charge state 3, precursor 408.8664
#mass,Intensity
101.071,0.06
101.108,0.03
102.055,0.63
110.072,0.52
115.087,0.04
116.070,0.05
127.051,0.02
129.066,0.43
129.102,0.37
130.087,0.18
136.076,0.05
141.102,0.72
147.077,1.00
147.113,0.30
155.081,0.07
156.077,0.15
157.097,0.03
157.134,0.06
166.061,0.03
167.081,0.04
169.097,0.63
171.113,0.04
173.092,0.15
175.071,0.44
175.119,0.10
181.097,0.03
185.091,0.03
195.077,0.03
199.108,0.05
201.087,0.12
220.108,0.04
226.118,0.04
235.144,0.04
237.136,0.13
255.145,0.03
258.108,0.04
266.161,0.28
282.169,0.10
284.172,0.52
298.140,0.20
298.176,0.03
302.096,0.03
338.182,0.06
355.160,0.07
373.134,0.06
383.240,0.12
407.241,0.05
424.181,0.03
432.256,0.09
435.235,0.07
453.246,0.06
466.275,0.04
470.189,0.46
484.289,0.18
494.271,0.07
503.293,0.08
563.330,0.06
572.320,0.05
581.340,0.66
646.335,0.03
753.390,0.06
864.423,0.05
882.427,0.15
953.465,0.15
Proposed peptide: SSPAEGDPTVHK
Assignment confidence: 99%
Alternatives: none
Mods: none | Molecular formula: C51H81N15O20 | Theoretical neutral mass: 1223.5782 Da | Share of listed intensity explained: 84% | Cleavages seen: 9 of 11 | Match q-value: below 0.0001 | Protein match: 2-oxoglutarate dehydrogenase E1 component (odhA, P23129) | Position in protein: 918-929 | Organism: Bacillus subtilis | Order not fixed by the main ion series: G6-D7
Annotation:
* 101.108 = imm(K)
* 102.055 = imm(E)
* 110.072 = imm(H)
* 129.102 = y1-H2O
* 130.087 = y1-NH3
* 141.102 = internal PA-CO
* 147.077 = a2
* 147.113 = y1
* 157.097 = internal SP-CO
* 167.081 = internal SP-H2O
* 169.097 = internal PA
* 171.113 = internal PT-CO
* 173.092 = internal AE-CO
* 175.071 = b2
* 181.097 = internal PT-H2O
* 185.091 = internal SP
* 199.108 = internal PT
* 201.087 = internal AE
* 237.136 = internal VH
* 258.108 = internal AEG
* 266.161 = y2-H2O
* 282.169 = y5-H2O++
* 284.172 = y2
* 298.140 = internal PAE
* 298.176 = internal PTV
* 302.096 = internal EGD
* 338.182 = internal TVH
* 355.160 = internal PAEG
* 373.134 = internal AEGD
* 383.240 = y3
* 435.235 = internal PTVH
* 466.275 = y4-H2O
* 470.189 = internal PAEGD
* 484.289 = y4
* 563.330 = y5-H2O
* 581.340 = y5
* 753.390 = y7
* 864.423 = y8-H2O
* 882.427 = y8
* 953.465 = y9

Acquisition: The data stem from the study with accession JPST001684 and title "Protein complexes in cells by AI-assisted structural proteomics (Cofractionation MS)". Taxon: Bacillus subtilis subsp. subtilis str. 168. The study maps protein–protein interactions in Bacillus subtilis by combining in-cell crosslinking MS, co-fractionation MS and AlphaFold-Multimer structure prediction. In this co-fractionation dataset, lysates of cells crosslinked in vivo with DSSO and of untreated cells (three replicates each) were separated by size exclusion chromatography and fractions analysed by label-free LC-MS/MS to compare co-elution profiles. Experimental condition: strain: 168. The protease used was trypsin. MS used: Q Exactive.